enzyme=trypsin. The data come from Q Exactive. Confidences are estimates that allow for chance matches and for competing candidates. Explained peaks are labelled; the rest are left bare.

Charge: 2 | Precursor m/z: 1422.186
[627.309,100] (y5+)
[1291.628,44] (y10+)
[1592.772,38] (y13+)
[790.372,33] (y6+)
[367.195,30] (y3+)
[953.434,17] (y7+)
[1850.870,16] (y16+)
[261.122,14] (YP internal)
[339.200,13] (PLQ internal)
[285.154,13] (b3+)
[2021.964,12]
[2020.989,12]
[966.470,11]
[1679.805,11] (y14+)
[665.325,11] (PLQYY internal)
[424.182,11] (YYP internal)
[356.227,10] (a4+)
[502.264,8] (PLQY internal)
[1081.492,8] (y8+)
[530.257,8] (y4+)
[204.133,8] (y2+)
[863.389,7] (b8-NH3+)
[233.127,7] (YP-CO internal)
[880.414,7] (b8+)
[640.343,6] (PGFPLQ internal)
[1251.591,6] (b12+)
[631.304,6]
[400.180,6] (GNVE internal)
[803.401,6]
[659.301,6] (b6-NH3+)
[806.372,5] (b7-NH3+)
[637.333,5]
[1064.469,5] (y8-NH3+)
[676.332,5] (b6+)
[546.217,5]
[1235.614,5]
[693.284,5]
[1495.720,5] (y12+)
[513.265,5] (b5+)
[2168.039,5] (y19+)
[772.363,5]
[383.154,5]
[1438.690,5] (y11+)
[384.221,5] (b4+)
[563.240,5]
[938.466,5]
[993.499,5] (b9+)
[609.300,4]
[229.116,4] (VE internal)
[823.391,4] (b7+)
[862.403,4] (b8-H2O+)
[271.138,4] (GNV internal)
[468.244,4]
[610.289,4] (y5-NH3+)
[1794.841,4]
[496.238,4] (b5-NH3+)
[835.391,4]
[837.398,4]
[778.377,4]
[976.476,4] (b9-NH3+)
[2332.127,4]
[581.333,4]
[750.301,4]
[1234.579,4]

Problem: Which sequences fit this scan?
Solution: IGNVEYFGLGNSPGFPLQYYPYYGK
Confidence: almost certain
Close rivals: none

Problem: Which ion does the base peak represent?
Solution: m/z 627.309 is labelled y5+, which refers to the last 5 residues (PYYGK), charge 1+.

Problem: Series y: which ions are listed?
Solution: y2, y3, y4, y5, y6, y7, y8, y10, y11, y12, y13, y14, y16 and y19.

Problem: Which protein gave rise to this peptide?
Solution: Sodium/potassium-transporting ATPase subunit beta (EGK_01942, G7MFA0, Macaca mulatta), residues 226 to 250; the same sequence is also encoded elsewhere (other genes: 1).

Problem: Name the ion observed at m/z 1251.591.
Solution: The signal at m/z 1251.591 corresponds to b12+, namely the first 12 residues (IGNVEYFGLGNS), charge 1+.